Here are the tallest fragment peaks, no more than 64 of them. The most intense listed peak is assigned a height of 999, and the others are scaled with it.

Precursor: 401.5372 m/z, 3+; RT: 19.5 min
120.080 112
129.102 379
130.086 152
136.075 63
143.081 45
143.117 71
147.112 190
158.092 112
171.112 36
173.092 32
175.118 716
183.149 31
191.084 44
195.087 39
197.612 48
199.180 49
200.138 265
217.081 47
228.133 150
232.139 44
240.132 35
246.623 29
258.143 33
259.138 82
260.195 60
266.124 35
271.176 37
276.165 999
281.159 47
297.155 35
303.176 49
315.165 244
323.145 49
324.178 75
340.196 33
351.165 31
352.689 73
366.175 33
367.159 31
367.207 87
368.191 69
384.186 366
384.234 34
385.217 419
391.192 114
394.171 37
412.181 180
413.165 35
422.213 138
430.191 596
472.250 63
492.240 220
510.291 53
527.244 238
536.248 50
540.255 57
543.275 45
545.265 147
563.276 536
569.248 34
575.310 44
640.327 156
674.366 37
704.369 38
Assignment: KGEDPLATDTR, confident
Elemental formula: C49H83N15O20
Mass error: -3.4 ppm
Intensity explained: 54%
Protein match: Titin (Ttn, A2ASS6)
Residues: 21807-21817
Taxon: Mus musculus
Order not shown by the fragments: K1-E3
Peaks accounted for: 175.118 is y1; 276.165 is y2; 391.192 is y3; 492.240 is y4; 246.623 is y4++; 563.276 is y5; 315.165 is b3; 430.191 is b4; 527.244 is b5; 640.327 is b6; 158.092 is y1-NH3; 259.138 is y2-NH3; 545.265 is y5-H2O; 297.155 is b3-H2O; 412.181 is b4-H2O; 413.165 is b4-NH3; 173.092 is int AT; 217.081 is int TD

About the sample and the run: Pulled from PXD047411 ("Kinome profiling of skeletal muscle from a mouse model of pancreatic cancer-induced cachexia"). Source species: Mus musculus. Digestion of the proteins employed trypsin. Instrument: Q Exactive HF; fragmentation: HCD.